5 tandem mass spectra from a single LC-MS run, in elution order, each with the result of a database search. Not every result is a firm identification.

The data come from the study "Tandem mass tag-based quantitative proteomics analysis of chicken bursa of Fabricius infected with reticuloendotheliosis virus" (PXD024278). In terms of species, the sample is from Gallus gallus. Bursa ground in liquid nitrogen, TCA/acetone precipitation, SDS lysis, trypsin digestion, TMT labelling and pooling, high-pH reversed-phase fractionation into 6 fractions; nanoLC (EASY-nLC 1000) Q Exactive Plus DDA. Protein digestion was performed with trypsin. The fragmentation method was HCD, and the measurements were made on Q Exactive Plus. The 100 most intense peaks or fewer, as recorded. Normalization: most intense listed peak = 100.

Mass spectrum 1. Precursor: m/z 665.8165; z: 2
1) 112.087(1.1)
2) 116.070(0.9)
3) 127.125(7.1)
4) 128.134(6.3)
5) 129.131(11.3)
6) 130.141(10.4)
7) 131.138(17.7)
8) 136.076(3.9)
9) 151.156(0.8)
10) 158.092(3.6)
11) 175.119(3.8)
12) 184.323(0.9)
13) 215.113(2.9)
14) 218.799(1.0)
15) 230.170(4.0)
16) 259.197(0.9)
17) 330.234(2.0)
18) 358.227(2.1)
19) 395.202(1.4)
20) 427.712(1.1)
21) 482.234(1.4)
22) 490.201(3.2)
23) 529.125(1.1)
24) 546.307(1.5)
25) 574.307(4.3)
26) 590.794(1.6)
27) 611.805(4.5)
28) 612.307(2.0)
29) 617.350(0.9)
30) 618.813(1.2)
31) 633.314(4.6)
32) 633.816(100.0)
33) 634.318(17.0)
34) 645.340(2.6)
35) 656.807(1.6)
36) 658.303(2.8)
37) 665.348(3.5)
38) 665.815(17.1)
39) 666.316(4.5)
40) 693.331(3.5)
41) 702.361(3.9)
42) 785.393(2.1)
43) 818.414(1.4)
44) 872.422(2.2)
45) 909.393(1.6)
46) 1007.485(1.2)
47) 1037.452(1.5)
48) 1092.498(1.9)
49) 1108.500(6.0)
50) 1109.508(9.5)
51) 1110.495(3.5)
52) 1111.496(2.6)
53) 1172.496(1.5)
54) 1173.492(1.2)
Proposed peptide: unassigned

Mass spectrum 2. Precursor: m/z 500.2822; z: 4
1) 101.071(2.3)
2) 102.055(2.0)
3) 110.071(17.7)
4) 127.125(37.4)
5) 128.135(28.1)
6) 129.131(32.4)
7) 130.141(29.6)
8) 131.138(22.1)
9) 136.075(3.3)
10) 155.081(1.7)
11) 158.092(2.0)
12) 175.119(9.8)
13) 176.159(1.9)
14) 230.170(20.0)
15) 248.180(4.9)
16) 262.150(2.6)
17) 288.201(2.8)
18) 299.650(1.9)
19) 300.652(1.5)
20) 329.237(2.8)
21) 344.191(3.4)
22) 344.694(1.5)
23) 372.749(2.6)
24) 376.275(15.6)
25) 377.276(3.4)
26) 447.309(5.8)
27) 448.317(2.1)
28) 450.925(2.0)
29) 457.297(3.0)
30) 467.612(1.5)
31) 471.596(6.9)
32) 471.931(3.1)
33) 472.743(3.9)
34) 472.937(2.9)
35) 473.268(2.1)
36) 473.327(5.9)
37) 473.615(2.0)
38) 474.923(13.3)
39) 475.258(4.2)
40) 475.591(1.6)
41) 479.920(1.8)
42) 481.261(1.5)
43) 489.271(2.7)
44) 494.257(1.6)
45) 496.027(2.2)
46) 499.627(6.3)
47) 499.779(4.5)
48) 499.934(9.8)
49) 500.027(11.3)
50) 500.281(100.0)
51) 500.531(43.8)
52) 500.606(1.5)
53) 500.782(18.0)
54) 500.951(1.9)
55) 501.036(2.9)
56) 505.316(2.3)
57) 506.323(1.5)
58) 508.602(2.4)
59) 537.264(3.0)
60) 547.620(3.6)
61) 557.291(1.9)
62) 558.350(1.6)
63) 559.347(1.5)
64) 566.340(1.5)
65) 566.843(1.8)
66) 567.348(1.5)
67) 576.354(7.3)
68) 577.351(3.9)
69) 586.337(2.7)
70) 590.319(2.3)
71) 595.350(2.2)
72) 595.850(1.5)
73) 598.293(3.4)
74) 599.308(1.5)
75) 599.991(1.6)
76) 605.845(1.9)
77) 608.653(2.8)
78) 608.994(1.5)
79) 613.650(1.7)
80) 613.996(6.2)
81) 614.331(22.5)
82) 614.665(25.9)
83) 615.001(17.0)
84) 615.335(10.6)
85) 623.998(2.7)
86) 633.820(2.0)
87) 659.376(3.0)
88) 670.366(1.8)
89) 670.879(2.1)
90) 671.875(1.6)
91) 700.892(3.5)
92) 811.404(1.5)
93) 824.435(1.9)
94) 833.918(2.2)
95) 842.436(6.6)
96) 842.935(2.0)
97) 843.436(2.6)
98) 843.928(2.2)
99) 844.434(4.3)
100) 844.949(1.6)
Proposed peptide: none found

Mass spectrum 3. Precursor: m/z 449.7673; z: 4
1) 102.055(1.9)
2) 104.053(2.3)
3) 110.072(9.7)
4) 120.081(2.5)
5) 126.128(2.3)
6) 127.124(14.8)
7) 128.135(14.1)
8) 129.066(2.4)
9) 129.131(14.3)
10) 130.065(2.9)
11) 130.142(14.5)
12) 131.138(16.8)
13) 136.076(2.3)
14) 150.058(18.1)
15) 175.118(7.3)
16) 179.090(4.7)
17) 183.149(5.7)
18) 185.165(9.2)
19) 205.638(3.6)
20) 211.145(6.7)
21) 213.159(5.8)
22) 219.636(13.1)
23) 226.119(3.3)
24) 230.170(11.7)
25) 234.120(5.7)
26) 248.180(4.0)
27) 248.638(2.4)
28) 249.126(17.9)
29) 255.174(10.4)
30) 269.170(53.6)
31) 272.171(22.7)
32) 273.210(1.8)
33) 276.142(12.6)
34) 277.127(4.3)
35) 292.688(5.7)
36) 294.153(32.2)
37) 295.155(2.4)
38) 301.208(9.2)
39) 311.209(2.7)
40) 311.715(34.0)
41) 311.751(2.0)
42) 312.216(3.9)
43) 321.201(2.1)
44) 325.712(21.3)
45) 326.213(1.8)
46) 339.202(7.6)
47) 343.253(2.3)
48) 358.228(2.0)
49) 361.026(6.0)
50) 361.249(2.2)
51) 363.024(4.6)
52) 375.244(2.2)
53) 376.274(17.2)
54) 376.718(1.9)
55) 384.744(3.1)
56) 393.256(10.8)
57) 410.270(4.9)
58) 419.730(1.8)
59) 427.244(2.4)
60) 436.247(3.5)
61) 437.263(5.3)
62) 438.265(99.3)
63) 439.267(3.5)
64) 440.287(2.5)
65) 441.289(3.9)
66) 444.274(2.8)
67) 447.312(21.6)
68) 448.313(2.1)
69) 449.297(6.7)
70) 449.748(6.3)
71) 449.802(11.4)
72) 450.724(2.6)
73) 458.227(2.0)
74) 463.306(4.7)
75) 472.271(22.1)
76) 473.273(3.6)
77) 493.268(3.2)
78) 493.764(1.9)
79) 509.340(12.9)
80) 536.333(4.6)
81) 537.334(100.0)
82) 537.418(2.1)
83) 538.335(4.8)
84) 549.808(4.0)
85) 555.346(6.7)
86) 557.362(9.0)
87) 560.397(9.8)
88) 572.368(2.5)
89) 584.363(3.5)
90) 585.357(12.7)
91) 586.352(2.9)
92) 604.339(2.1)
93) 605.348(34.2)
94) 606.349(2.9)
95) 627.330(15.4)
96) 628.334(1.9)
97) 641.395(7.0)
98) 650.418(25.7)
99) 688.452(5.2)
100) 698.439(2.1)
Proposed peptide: [TMT6plex]-AGNILLNTEGHAK[TMT6plex] - firm, 99%
Interpreted peaks: 102.055 = E immonium | 110.072 = H immonium | 126.128 = tag reporter | 127.124 = tag reporter | 128.135 = tag reporter | 129.131 = tag reporter | 130.142 = tag reporter | 131.138 = tag reporter | 230.170 = intact tag | 273.210 = a1 | 292.688 = y3^2 | 301.208 = b1 | 321.201 = y4^2 | 358.228 = b2 | 376.274 = y1 | 376.718 = y5-H2O^2 | 427.244 = y6-H2O^2 | 436.247 = y6^2 | 444.274 = a3 | 447.312 = y2 | 448.313 = y2 isotope | 472.271 = b3 | 473.273 = b3 isotope | 493.268 = y7^2 | 549.808 = y8^2 | 557.362 = a4 | 584.363 = y3 | 585.357 = b4 | 641.395 = y4 | 698.439 = b5

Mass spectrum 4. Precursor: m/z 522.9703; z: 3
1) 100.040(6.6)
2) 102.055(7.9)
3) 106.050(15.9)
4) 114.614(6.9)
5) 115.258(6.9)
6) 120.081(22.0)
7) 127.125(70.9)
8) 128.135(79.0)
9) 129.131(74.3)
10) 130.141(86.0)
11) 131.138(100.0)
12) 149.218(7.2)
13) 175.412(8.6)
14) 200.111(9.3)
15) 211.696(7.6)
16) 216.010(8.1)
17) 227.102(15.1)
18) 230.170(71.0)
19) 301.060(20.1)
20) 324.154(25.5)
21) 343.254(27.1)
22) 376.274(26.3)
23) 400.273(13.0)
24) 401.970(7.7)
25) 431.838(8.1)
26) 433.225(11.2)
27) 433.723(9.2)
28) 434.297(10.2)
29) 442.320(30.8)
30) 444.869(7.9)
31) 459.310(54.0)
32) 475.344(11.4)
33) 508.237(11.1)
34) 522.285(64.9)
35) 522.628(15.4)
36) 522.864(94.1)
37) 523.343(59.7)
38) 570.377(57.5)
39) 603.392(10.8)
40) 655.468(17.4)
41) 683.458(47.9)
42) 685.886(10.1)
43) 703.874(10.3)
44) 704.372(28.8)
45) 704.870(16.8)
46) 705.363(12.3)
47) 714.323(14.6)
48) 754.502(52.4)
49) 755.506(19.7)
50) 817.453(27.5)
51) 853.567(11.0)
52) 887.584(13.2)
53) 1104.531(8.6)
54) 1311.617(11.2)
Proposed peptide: [TMT6plex]-GLLGLAVPPEPSTS - good, 90%
Interpreted peaks: 102.055 = E immonium | 106.050 = y1 | 127.125 = tag reporter | 128.135 = tag reporter | 129.131 = tag reporter | 130.141 = tag reporter | 131.138 = tag reporter | 230.170 = intact tag | 324.154 = PPE internal | 400.273 = b2 | 508.237 = PPEPS internal | 570.377 = b4 | 655.468 = a5 | 683.458 = b5 | 714.323 = y7 | 754.502 = b6 | 755.506 = b6 isotope | 853.567 = b7

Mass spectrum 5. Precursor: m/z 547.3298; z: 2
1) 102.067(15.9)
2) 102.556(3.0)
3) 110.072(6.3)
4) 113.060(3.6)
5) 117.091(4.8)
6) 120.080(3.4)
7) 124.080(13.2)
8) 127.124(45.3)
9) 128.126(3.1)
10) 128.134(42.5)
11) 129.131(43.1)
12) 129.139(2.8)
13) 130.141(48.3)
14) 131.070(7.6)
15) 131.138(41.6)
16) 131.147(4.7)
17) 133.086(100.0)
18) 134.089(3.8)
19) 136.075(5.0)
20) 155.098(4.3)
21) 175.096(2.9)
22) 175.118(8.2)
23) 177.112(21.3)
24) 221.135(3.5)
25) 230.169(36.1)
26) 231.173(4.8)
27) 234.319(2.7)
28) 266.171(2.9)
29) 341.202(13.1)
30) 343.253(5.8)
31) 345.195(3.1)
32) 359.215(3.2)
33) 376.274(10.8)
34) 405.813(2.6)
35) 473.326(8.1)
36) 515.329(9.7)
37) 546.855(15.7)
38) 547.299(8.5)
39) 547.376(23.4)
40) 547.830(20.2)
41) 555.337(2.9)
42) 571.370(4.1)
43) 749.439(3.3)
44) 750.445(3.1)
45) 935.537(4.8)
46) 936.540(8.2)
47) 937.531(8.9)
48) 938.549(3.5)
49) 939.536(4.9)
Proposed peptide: no peptide assigned